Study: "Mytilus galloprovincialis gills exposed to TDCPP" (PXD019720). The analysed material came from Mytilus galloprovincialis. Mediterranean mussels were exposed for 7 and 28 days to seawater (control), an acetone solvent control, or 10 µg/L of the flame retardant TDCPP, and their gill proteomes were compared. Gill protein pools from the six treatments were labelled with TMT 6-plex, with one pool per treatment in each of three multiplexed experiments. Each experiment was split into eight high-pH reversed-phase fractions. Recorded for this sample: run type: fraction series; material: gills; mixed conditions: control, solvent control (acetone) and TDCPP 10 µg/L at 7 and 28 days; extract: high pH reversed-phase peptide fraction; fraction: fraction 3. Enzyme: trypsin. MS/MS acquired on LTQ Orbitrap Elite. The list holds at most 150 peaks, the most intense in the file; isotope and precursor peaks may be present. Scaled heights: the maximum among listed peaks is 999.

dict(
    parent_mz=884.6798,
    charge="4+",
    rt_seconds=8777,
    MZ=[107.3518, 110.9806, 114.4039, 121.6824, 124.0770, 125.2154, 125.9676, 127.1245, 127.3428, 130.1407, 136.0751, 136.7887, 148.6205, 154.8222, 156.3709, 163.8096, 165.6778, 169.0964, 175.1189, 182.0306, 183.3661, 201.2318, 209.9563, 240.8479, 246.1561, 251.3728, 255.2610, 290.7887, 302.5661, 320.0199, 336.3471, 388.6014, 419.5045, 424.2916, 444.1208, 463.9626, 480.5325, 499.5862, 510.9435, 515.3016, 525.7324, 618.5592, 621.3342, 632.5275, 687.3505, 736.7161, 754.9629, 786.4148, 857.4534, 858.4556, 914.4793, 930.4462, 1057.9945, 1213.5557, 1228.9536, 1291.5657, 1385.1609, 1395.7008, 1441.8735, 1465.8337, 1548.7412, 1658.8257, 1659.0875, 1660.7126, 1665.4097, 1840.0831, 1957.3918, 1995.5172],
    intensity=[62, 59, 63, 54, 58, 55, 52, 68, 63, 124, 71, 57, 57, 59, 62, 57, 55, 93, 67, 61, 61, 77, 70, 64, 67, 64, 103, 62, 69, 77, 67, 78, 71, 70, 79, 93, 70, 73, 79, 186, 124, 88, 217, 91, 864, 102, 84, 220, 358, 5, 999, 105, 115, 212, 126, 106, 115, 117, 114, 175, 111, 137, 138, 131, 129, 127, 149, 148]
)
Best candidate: [+229.1629]-GLDGDVAGPPPAEPEGLDYSRPWHGDFVEAR
How sure: 90%
Other contenders: none close
Modifications: a TMT 6/10/11-plex tag on the N-terminus; Mass error: -3.0 ppm; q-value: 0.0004; Protein match: Dynein axonemal heavy chain 7 (MGAL_10B016039, A0A8B6FCI2); Location: 194-224; Species: Mytilus galloprovincialis
Ion assignments: b8+ (914.4793); b5+ (687.3505); b7+ (857.4534); b6+ (786.4148); y5+ (621.3342); b3+ (515.3016); reporter (130.1407); y8+ (930.4462); int. PA (169.0964); immonium Y (136.0751); reporter (127.1245); y2+ (246.1561); y1+ (175.1189); b7+ M+1 (858.4556)